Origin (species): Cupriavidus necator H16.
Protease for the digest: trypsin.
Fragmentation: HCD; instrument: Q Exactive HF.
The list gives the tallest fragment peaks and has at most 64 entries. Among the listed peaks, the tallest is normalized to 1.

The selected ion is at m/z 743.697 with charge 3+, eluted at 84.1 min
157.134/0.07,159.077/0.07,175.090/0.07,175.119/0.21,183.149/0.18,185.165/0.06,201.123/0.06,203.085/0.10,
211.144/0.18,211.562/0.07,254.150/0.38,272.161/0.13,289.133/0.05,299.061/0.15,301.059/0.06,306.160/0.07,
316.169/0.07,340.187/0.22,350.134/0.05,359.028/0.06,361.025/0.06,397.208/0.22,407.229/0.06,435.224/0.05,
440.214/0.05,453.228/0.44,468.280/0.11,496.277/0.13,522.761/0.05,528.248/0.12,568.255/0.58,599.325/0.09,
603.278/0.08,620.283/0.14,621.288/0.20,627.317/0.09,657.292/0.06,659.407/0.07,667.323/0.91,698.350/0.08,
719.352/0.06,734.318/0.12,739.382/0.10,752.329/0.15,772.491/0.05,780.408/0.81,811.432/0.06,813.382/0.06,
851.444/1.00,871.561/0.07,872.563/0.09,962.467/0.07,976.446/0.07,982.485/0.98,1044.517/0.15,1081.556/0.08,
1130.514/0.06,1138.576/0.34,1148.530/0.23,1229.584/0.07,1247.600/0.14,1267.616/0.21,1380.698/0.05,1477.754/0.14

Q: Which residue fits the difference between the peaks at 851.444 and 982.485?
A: The gap equals 131.041 and corresponds to methionine (M), which has a residue mass of 131.040.

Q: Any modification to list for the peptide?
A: Yes - deamidation on N5.

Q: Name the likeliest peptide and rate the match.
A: ASIYN(deam)AMPLEGVMALVDFMR [very high]

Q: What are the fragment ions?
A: b2 (159.077); internal AM-CO (175.090); y1 (175.119); internal PL-CO (183.149); internal SI (201.123); internal AM (203.085); internal PL (211.144); b3-H2O (254.150); b3 (272.161); y2-NH3 (289.133); y2 (306.160); internal MAL (316.169); internal PLE (340.187); internal YN(deam)A (350.134); internal PLEG (397.208); a4 (407.229); b4 (435.224); y3 (453.228); internal PLEGV (496.277); y4 (568.255); b6-H2O (603.278); b6 (621.288); internal PLEGVM (627.317); y5 (667.323); b7-H2O (734.318); y13²⁺ (739.382); b7 (752.329); y6 (780.408); y7 (851.444); b9 (962.467); y8 (982.485); y9 (1081.556); b11-H2O (1130.514); y10 (1138.576); b11 (1148.530); b12-H2O (1229.584); b12 (1247.600); y11 (1267.616); y12 (1380.698); y13 (1477.754)

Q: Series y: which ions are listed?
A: y1, y2, y3, y4, y5, y6, y7, y8, y9, y10, y11, y12 and y13.

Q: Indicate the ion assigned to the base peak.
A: At m/z 851.444 the ion is y7, which denotes the last 7 residues (ALVDFMR), charge 1+.

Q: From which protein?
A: Phosphoserine aminotransferase (serC, Q0KDI3), residues 372 to 391.

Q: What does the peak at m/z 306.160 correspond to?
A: The ion y2 gives the peak at m/z 306.160; it corresponds to the last 2 residues (MR), charge 1+.